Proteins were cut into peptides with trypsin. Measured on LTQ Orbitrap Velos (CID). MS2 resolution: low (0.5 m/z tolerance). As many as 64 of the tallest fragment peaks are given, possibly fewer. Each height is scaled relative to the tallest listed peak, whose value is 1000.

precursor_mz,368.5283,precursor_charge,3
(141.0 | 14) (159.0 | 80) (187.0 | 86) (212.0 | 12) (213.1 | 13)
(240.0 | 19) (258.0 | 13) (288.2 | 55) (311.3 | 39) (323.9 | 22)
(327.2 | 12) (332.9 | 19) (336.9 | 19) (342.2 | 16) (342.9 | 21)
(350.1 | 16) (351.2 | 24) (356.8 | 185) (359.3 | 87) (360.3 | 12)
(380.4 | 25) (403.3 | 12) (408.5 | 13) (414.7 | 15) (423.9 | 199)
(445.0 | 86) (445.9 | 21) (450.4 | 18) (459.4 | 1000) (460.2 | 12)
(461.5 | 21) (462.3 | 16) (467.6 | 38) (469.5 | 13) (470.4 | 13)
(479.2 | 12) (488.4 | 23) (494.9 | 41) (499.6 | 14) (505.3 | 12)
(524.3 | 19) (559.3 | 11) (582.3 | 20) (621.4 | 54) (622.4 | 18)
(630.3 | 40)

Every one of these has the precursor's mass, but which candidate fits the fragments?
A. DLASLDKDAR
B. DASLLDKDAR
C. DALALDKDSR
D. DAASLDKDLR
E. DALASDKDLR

Candidate D.

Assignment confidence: 99%
Ions assigned: a2+ 159.0, b2+ 187.0, y2+ 288.2, y5++ 323.9, b7++ 351.2, y6++ 380.4, y7++ 423.9, y8++ 459.4, y9++ 494.9